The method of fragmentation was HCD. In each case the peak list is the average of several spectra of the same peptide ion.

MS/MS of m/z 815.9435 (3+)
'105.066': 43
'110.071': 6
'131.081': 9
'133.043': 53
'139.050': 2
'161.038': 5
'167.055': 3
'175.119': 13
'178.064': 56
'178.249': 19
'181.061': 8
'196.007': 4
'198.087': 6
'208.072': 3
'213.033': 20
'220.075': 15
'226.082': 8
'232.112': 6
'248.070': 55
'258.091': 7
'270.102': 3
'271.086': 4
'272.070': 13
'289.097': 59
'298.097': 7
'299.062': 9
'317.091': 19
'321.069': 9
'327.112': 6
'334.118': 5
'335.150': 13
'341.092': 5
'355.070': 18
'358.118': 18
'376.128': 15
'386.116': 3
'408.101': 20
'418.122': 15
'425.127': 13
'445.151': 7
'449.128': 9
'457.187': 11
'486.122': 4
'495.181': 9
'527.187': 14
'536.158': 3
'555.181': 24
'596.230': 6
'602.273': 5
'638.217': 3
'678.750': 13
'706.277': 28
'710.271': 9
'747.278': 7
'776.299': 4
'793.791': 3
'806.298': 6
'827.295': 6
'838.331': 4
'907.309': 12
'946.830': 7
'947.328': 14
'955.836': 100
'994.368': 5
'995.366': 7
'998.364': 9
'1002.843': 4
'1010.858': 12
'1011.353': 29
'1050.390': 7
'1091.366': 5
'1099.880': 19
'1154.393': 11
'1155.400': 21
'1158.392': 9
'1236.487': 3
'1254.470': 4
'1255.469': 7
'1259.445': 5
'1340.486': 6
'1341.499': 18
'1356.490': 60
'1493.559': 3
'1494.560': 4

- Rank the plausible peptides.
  {"SC[Carbamidomethyl]C[Carbamidomethyl]QPC[Carbamidomethyl]C[Carbamidomethyl]HPTC[Carbamidomethyl]C[Carbamidomethyl]QNTC[Carbamidomethyl]C[Carbamidomethyl]R": "99%"}

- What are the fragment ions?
  110.071 H immonium, 133.043 C(cam) immonium, 175.119 y1+, 220.075 a2+, 248.070 b2+, 258.091 internal-PC[Carbamidomethyl], 270.102 internal-C[Carbamidomethyl]H-CO, 289.097 internal-C[Carbamidomethyl]Q, 298.097 internal-C[Carbamidomethyl]H, 321.069 internal-C[Carbamidomethyl]C[Carbamidomethyl], 335.150 y2+, 358.118 internal-NTC[Carbamidomethyl]-H2O, 376.128 internal-NTC[Carbamidomethyl], 408.101 b3+, 418.122 internal-PC[Carbamidomethyl]C[Carbamidomethyl], 449.128 internal-C[Carbamidomethyl]C[Carbamidomethyl]Q, 495.181 y3+, 536.158 b4+, 555.181 internal-PC[Carbamidomethyl]C[Carbamidomethyl]H, 596.230 y4+, 678.750 y10++, 710.271 y5+, 747.278 y11++, 827.295 y12++, 838.331 y6+, 907.309 y13++, 946.830 y14-H2O++, 947.328 y14-NH3++, 955.836 y14++, 998.364 y7+, 1010.858 y15-H2O++, 1011.353 y15-NH3++, 1091.366 y16-NH3++, 1099.880 y16++, 1158.392 y8+, 1259.445 y9+, 1356.490 y10+, 1493.559 y11+, 1494.560 y11+ iso1

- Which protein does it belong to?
  Keratin-associated protein 9-3 (KRTAP9-3, Q9BYQ3), residues 41 to 58 (shared; other genes: 2).